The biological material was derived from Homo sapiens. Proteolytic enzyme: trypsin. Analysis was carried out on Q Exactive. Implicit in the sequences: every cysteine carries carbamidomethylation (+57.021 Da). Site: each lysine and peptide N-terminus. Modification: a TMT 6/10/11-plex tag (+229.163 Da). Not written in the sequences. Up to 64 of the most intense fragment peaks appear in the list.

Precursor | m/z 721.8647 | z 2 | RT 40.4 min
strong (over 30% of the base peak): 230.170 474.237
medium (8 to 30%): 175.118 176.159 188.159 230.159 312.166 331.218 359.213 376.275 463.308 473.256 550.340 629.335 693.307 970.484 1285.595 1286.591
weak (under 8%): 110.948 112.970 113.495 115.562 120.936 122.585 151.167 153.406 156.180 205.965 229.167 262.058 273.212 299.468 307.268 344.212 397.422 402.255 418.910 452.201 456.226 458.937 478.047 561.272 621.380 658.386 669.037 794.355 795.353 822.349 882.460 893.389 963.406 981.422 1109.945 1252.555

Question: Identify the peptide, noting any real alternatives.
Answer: EDSCTASSK
ID confidence: 0.99

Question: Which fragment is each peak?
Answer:
376.275  y1
463.308  y2
550.340  y3
621.380  y4
882.460  y6
359.213  b1
474.237  b2
561.272  b3
822.349  b5
893.389  b6
456.226  b2-18
331.218  a1
794.355  a5
230.170  whole tag

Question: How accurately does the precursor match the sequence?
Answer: The theoretical value, m/z 721.8635, yields a relative error of +1.7 ppm.

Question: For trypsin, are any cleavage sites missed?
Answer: Missed sites: 0.

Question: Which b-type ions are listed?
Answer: b1, b2, b3, b5 and b6.